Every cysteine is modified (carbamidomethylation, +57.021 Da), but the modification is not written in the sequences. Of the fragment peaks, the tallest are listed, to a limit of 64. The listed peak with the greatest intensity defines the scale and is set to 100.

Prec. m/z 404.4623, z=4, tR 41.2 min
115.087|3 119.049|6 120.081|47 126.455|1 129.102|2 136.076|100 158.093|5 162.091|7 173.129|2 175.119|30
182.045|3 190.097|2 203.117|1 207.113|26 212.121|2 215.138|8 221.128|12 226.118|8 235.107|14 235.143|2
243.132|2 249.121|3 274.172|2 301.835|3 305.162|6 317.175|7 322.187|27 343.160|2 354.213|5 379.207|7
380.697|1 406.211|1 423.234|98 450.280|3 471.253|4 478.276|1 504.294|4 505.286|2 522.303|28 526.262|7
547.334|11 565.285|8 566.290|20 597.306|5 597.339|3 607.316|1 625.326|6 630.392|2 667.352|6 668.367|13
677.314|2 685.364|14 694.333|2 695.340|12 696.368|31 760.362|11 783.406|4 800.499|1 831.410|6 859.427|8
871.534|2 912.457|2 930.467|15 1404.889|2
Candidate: FSPQKGDVAYVTFR - high, 99%
Modifications: none | Error: -0.1 ppm | Matched intensity: 72% | Bonds covered: 8 of 13 | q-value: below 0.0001 | Protein match: Pyrroloquinoline quinone-dependent pyranose dehydrogenase beta-propeller domain-containing protein (SMACR_09305, A0A8S8ZWW0) | Position in protein: 342-355 | Protein's organism: Sordaria macrospora | Residues the ladder does not order: F1-S2, P3-D7
Explained peaks: 120.081 [Imm-F] | 136.076 [Imm-Y] | 158.093 [y(1)-NH3] | 175.119 [y(1)] | 203.117 [y(3)-H2O²⁺] | 207.113 [a(2)] | 212.121 [y(3)²⁺] | 221.128 [int TF-CO] | 226.118 [int PQ] | 235.107 [b(2)] | 249.121 [int TF] | 305.162 [y(2)-NH3] | 322.187 [y(2)] | 343.160 [int GDVA] | 354.213 [int PQK] | 406.211 [y(3)-NH3] | 423.234 [y(3)] | 504.294 [y(4)-H2O] | 522.303 [y(4)] | 526.262 [int PQKGD] | 625.326 [int PQKGDV] | 667.352 [y(5)-H2O] | 685.364 [y(5)] | 760.362 [b(7)] | 859.427 [b(8)] | 912.457 [b(9)-H2O] | 930.467 [b(9)]

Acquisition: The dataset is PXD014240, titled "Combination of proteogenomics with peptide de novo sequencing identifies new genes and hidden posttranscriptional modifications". Species sampled: Sordaria macrospora. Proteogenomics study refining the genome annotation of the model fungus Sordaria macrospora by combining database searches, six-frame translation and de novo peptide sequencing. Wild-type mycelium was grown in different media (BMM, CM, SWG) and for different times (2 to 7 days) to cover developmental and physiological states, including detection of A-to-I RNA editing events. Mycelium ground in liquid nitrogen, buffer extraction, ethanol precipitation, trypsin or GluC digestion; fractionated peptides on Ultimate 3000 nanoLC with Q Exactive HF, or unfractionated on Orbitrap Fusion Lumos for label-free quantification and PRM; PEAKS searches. Proteolytic enzyme: trypsin.